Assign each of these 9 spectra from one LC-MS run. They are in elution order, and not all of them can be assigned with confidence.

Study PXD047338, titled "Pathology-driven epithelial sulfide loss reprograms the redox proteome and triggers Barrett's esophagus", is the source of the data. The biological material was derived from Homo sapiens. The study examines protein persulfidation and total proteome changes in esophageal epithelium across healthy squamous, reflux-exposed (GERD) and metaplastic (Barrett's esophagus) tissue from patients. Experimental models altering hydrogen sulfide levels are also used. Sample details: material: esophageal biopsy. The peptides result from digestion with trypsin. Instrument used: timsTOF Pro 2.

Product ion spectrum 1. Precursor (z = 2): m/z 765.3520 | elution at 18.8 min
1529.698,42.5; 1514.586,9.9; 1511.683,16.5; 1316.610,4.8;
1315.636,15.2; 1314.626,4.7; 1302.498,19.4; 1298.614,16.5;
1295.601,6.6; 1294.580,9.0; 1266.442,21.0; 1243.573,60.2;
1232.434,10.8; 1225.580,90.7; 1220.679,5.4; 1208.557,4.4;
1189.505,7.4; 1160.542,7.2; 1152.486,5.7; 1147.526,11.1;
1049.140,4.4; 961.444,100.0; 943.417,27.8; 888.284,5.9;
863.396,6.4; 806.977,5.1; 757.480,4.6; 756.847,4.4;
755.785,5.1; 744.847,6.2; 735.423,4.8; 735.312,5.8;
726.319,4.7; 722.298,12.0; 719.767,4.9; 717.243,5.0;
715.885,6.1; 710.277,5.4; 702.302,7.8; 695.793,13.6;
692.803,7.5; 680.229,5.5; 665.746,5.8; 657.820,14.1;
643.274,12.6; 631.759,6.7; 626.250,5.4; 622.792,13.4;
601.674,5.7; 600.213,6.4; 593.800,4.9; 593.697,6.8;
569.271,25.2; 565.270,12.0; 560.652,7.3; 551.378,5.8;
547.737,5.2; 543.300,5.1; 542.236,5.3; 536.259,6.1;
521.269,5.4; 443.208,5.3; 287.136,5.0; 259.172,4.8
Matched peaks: none made
Match: none found

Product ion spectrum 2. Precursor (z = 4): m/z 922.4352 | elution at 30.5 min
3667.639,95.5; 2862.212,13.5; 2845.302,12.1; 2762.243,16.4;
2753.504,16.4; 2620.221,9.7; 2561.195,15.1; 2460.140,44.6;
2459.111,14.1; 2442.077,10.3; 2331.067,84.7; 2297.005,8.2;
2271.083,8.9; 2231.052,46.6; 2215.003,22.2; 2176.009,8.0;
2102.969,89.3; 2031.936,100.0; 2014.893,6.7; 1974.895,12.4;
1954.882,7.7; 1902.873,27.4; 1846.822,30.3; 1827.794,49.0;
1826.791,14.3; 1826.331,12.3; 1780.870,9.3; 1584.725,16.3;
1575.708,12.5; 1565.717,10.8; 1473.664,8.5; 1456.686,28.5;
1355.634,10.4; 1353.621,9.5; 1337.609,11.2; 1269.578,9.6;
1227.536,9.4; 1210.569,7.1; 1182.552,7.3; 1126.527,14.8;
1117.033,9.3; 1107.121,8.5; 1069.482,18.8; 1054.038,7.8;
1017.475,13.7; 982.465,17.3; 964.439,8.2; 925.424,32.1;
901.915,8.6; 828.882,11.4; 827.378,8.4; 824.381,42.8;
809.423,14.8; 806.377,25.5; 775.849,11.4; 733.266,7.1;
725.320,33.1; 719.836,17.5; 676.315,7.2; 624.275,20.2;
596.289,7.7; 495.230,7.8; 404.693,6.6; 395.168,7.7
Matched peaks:
| m/z | ion |
|---|---|
| 901.915 | y16++ |
| 1974.895 | y18 |
| 2031.936 | y19 |
| 2102.969 | y20 |
| 2231.052 | y21 |
| 2460.140 | y23 |
| 2561.195 | y24 |
| 2762.243 | y27 |
| 495.230 | b5 |
| 624.275 | b6 |
| 725.320 | b7 |
| 824.381 | b8 |
| 925.424 | b9 |
| 982.465 | b10 |
| 1069.482 | b11 |
| 1126.527 | b12 |
| 1227.536 | b13 |
| 1355.634 | b14 |
| 1456.686 | b15 |
| 1584.725 | b16 |
| 828.882 | y15-H2O++ |
| 2014.893 | y19-NH3 |
| 2845.302 | y28-H2O |
| 806.377 | b8-H2O |
| 964.439 | b10-H2O |
| 1337.609 | b14-H2O |
| 719.836 | b15-H2O++ |
Match: AHQTGETVTGSGTQTQAGATQTVE[Methyl]QDSSHQTGRTSK - outside chance; else AHQTGETVTGSGTQTQAGATQTVEQDSSHQTGR[Methyl]TSK - outside chance; else AHQTGETVTGSGTQTQAGATQTVEQD[Methyl]SSHQTGRTSK - outside chance
Positional isomers that this scan does not fully resolve.

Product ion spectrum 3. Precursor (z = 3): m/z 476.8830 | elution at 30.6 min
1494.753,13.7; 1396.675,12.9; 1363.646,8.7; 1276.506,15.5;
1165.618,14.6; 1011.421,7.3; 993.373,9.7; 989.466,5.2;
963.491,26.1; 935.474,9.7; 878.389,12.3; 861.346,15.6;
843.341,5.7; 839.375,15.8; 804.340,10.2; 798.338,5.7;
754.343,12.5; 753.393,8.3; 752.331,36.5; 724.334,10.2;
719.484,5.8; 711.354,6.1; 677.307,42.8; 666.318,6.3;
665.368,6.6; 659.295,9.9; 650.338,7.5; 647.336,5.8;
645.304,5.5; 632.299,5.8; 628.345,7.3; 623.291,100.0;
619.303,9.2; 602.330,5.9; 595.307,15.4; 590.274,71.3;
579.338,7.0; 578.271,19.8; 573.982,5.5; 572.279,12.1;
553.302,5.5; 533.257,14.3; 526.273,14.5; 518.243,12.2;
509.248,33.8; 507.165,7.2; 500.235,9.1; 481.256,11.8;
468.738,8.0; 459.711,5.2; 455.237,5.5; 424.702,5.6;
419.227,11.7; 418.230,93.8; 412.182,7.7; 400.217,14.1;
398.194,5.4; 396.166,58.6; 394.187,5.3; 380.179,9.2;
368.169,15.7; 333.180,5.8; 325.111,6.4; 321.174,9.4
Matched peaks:
| m/z | ion |
|---|---|
| 321.174 | y3 |
| 418.230 | y4 |
| 533.257 | y5 |
| 590.274 | y6 |
| 677.307 | y7 |
| 659.295 | y12++ |
| 396.166 | b3 |
| 509.248 | b4 |
| 623.291 | b5 |
| 752.331 | b6 |
| 839.375 | b7 |
| 1011.421 | b9 |
| 400.217 | y4-H2O |
| 878.389 | b8-H2O |
| 368.169 | a3 |
| 481.256 | a4 |
| 724.334 | a6 |
Match: [Glu->pyro-Glu]-EFHLNESGDPSSK - uncertain

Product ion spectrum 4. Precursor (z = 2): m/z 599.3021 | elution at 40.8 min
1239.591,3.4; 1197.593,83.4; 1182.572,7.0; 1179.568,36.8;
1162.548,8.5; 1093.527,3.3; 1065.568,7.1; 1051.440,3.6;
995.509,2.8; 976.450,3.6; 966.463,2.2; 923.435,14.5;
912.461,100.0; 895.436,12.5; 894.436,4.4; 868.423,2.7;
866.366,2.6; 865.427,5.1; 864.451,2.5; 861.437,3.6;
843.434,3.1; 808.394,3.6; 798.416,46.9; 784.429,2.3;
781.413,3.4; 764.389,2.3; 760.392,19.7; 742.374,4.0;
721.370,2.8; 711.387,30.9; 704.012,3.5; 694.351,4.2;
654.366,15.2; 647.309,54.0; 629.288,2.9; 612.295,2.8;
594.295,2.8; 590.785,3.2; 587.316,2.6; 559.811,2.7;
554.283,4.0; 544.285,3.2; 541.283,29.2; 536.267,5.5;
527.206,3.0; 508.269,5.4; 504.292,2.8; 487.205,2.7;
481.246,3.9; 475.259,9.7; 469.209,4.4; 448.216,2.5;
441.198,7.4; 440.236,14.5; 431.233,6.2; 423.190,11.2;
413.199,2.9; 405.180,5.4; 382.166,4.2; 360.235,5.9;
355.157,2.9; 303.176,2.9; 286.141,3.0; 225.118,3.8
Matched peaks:
| m/z | ion |
|---|---|
| 303.176 | y3 |
| 440.236 | y4 |
| 541.283 | y5 |
| 654.366 | y6 |
| 711.387 | y7 |
| 798.416 | y8 |
| 912.461 | y9 |
| 286.141 | b3 |
| 448.216 | b9++ |
| 966.463 | b10 |
| 382.166 | b4-H2O |
| 469.209 | b5-H2O |
| 527.206 | b6-NH3 |
| 590.785 | precursor-NH3++ |
| 1197.593 | precursor |
Match: DGINSGITHAGR - secure
Chemical formula: C48H80N18O18
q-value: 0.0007

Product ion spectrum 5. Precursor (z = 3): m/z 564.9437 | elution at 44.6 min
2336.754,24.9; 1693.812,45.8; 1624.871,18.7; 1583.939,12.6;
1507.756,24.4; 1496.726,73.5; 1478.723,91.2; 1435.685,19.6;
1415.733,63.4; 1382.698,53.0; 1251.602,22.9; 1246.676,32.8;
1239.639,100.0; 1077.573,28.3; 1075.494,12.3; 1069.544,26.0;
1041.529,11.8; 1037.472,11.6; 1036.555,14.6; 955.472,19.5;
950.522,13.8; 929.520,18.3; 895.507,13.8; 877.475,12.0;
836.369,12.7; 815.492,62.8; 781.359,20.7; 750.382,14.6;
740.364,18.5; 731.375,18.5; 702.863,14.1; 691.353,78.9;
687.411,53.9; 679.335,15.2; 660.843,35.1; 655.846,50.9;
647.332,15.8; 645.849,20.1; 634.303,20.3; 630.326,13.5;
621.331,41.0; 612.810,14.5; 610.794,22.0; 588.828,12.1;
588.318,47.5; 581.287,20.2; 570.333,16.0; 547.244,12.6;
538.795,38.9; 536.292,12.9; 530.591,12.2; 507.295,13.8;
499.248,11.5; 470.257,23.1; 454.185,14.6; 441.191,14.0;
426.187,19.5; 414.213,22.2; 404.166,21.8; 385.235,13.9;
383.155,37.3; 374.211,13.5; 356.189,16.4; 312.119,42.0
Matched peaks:
| m/z | ion |
|---|---|
| 687.411 | y6 |
| 815.492 | y7 |
| 538.795 | y9++ |
| 1239.639 | y10 |
| 655.846 | y11++ |
| 691.353 | y12++ |
| 1496.726 | y13 |
| 312.119 | b3 |
| 383.155 | b4 |
| 454.185 | b5 |
| 570.333 | y5-H2O |
| 1246.676 | y11-CH4SO |
| 647.332 | y11-NH3++ |
| 1478.723 | y13-H2O |
| 740.364 | y13-NH3++ |
| 470.257 | internal-VELQ |
Match: D[Dehydrated]VDAAYM[Oxidation]NKVELQAK - uncertain; else DVD[Dehydrated]AAYM[Oxidation]NKVELQAK - uncertain
Positional isomers that this scan does not fully resolve.

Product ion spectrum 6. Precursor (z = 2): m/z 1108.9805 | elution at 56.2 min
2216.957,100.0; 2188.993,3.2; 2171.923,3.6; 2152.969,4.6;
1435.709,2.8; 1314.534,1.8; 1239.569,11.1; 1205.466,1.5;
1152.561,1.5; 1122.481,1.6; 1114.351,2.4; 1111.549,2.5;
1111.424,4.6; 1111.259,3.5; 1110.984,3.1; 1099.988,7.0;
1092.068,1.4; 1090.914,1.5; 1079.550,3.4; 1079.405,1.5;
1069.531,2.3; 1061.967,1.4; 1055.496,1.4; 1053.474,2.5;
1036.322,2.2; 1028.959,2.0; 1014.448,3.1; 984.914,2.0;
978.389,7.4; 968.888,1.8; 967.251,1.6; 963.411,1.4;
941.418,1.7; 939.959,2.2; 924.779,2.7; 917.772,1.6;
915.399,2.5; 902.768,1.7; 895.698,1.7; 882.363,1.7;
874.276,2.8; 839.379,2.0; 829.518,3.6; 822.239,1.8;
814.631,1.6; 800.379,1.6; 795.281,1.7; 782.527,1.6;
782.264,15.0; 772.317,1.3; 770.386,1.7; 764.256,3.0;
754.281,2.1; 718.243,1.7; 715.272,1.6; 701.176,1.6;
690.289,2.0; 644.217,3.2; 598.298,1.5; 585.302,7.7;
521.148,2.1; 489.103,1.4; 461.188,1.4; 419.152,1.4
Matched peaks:
| m/z | ion |
|---|---|
| 585.302 | y5 |
| 770.386 | y7 |
| 1014.448 | y9 |
| 1239.569 | y11 |
| 1435.709 | y13 |
| 521.148 | b4 |
| 782.264 | b7 |
| 978.389 | b9 |
| 764.256 | b7-H2O |
| 1314.534 | b12-H2O |
| 1099.988 | precursor-H2O++ |
| 2216.957 | precursor |
Match: M[Oxidation]EDEGGFPVPQEN[Deamidated]GQPESPR - favoured

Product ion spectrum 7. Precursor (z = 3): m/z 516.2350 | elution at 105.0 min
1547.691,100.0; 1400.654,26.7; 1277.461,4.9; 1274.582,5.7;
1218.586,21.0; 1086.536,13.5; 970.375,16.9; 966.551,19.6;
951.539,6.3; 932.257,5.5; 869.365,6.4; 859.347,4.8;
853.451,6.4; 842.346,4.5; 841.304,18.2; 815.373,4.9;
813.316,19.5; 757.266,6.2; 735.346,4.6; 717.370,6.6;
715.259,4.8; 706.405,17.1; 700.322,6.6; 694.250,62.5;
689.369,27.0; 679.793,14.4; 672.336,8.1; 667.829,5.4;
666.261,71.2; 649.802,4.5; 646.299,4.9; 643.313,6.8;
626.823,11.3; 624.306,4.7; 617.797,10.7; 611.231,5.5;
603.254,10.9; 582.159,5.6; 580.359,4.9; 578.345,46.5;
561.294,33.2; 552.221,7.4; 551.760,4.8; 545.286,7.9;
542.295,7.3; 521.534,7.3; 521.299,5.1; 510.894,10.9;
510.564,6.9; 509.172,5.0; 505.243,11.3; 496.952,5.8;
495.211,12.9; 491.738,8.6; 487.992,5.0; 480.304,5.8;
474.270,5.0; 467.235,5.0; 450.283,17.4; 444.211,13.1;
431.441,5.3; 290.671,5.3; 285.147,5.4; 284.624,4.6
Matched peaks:
| m/z | ion |
|---|---|
| 450.283 | y3 |
| 578.345 | y4 |
| 706.405 | y5 |
| 853.451 | y6 |
| 966.551 | y7 |
| 700.322 | y10++ |
| 694.250 | b5 |
| 841.304 | b6 |
| 689.369 | y5-NH3 |
| 617.797 | y9-H2O++ |
| 510.564 | precursor-NH3+++ |
| 510.894 | precursor-NH3+++ isotope |
Match: FM[Oxidation]FDLFQQFRK with an aluminium ion in place of three protons (+23.958 Da); the site is not settled - probable

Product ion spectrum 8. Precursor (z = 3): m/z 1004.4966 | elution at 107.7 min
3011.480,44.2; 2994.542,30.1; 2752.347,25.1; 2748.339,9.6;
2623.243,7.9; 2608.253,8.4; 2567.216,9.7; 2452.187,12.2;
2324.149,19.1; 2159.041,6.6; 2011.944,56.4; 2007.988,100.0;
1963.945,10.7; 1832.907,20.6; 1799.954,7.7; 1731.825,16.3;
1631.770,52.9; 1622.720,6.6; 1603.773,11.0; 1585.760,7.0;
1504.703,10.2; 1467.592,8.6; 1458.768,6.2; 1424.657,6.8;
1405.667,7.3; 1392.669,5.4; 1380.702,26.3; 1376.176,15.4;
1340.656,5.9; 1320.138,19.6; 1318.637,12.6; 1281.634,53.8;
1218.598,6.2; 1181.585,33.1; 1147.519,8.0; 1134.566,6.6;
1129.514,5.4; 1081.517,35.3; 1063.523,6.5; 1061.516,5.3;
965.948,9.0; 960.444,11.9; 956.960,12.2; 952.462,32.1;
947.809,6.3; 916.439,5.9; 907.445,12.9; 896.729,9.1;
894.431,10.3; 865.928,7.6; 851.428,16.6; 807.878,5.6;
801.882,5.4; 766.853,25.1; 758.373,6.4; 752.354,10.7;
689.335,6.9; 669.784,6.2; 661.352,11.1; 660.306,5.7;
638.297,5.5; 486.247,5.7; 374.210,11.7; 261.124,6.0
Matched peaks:
| m/z | ion |
|---|---|
| 661.352 | y6 |
| 851.428 | y7 |
| 952.462 | y8 |
| 1081.517 | y9 |
| 1281.634 | y11 |
| 1380.702 | y12 |
| 2324.149 | y20 |
| 2452.187 | y21 |
| 2567.216 | y22 |
| 1376.176 | y24++ |
| 261.124 | b2 |
| 374.210 | b3 |
| 960.444 | b9 |
| 766.853 | b13++ |
| 1631.770 | b14 |
| 865.928 | b15++ |
| 916.439 | b16++ |
| 2608.253 | b22 |
| 1063.523 | y9-H2O |
| 1061.516 | y18-NH3++ |
| 1129.514 | b10-NH3 |
| 807.878 | b14-NH3++ |
| 907.445 | b16-H2O++ |
| 956.960 | b17-H2O++ |
| 1424.657 | b25-NH3++ |
| 1603.773 | a14 |
| 3011.480 | precursor |
Match: M[Oxidation]LLADQGQSWKEEVVTVETW[Trp->Kynurenin]QEGSLK - probable
Chemical formula: C131H207N33O46S
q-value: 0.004

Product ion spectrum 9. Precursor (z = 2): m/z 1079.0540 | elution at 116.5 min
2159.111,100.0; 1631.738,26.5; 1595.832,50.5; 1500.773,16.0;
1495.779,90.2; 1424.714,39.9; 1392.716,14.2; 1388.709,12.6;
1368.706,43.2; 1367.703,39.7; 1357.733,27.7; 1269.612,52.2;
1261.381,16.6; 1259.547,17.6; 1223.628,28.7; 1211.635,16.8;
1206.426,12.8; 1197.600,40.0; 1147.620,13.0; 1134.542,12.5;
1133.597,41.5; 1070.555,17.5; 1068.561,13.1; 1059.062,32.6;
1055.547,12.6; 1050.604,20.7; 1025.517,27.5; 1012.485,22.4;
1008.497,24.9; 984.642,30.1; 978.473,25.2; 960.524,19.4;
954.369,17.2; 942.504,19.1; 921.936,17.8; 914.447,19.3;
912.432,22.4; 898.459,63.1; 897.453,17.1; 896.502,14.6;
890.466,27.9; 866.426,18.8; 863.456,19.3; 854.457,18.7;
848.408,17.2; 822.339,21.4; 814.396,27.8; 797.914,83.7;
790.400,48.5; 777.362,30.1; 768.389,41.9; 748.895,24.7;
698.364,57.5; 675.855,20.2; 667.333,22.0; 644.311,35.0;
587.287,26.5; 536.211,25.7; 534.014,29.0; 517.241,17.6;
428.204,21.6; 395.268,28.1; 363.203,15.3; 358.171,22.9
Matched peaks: none made
Match: unidentified